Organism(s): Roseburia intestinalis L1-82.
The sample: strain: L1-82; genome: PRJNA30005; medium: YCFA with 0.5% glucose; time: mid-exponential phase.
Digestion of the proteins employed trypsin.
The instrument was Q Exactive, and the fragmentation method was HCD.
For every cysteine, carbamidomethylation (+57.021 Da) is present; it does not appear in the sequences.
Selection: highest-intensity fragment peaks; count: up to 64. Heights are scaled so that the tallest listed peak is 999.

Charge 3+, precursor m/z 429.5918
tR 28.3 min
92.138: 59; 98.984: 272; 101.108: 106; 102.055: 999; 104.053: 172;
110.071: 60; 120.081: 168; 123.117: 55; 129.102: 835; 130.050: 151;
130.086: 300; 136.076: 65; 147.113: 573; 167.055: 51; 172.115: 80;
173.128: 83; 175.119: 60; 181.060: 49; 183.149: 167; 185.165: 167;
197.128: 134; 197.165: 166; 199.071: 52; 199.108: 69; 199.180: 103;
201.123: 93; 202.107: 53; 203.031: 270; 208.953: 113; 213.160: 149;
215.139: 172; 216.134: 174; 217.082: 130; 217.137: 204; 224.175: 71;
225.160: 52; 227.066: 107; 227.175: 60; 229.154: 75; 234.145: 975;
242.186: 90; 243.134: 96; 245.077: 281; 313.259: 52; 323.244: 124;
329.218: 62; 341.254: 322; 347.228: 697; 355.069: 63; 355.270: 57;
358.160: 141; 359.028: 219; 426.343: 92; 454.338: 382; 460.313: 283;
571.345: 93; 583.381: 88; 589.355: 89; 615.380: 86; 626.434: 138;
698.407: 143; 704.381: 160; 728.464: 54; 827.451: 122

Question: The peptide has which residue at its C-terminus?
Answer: K, that is, lysine.

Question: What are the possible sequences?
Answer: KLVLEDEILSK
Certainty: 0.99
Close rivals: none in contention

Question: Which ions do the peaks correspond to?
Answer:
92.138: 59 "n/a"; 98.984: 272 "n/a"; 101.108: 106 "a1"; 102.055: 999 "E immonium"; 104.053: 172 "n/a";
110.071: 60 "n/a"; 120.081: 168 "n/a"; 123.117: 55 "n/a"; 129.102: 835 "y1-H2O"; 130.050: 151 "n/a";
130.086: 300 "y1-NH3"; 136.076: 65 "n/a"; 147.113: 573 "y1"; 167.055: 51 "n/a"; 172.115: 80 "n/a";
173.128: 83 "LS-CO internal"; 175.119: 60 "n/a"; 181.060: 49 "n/a"; 183.149: 167 "n/a"; 185.165: 167 "LV-CO internal";
197.128: 134 "n/a"; 197.165: 166 "n/a"; 199.071: 52 "n/a"; 199.108: 69 "n/a"; 199.180: 103 "IL-CO internal";
201.123: 93 "LS internal"; 202.107: 53 "n/a"; 203.031: 270 "n/a"; 208.953: 113 "n/a"; 213.160: 149 "LV internal";
215.139: 172 "LE-CO internal"; 216.134: 174 "y2-H2O"; 217.082: 130 "ED-CO internal"; 217.137: 204 "n/a"; 224.175: 71 "b2-H2O";
225.160: 52 "b2-NH3"; 227.066: 107 "ED-H2O internal"; 227.175: 60 "IL internal"; 229.154: 75 "n/a"; 234.145: 975 "y2";
242.186: 90 "b2"; 243.134: 96 "LE internal"; 245.077: 281 "ED internal"; 313.259: 52 "a3"; 323.244: 124 "b3-H2O";
329.218: 62 "y3-H2O"; 341.254: 322 "b3"; 347.228: 697 "y3"; 355.069: 63 "n/a"; 355.270: 57 "n/a";
358.160: 141 "LED internal"; 359.028: 219 "n/a"; 426.343: 92 "a4"; 454.338: 382 "b4"; 460.313: 283 "y4";
571.345: 93 "y5-H2O"; 583.381: 88 "b5"; 589.355: 89 "y5"; 615.380: 86 "n/a"; 626.434: 138 "n/a";
698.407: 143 "b6"; 704.381: 160 "y6"; 728.464: 54 "n/a"; 827.451: 122 "b7"

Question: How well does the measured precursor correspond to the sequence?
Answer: With a calculated m/z of 429.5904, the error comes to +3.3 ppm.

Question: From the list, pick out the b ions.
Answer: b2, b3, b4, b5, b6 and b7.